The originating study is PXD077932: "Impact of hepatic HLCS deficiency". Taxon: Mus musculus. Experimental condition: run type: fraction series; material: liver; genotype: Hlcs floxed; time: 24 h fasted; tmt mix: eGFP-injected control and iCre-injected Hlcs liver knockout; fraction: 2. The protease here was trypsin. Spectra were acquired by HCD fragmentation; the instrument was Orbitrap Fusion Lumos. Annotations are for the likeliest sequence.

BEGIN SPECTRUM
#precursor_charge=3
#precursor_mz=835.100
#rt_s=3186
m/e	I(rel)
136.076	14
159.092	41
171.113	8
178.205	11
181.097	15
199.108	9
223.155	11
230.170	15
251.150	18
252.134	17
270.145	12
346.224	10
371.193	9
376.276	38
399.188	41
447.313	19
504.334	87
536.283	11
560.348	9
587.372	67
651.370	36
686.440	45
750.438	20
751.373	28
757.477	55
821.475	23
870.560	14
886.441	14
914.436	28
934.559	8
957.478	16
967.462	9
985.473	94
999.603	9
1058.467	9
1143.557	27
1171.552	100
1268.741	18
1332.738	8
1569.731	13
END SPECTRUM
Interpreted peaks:
136.076  immonium Y
159.092  immonium W
171.113  int(LG)
181.097  int(PT-H2O)
199.108  int(PT)
223.155  a2
230.170  cleaved tag
251.150  b2
252.134  int(PTA-H2O)
270.145  int(PTA)
346.224  b3-H2O
376.276  y1
399.188  int(PTAE)
447.313  y2
504.334  y3
536.283  b5
587.372  y4-CH4SO
651.370  y4
686.440  y5-CH4SO
750.438  y5
751.373  b7
757.477  y6-CH4SO
821.475  y6
870.560  y7-CH4SO
886.441  a8
914.436  b8
934.559  y7
957.478  a9
967.462  b9-H2O
985.473  b9
999.603  y8-CH4SO
1143.557  a10
1171.552  b10
1268.741  y11-CH4SO
1332.738  y11
1569.731  b14
Candidate: HLLGDTNYAWPTAEIAVM(+15.99)GAK(+229.16) 99%
Formula: C110[13C]4H176N27[15N]O33S; Calculated monoisotopic mass: 2502.2780 Da; Bond coverage: 13 of 20; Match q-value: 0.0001; Protein: Propionyl-CoA carboxylase beta chain, mitochondrial (Pccb, Q99MN9); Species: Mus musculus; Neutral mass: 2502.278 Da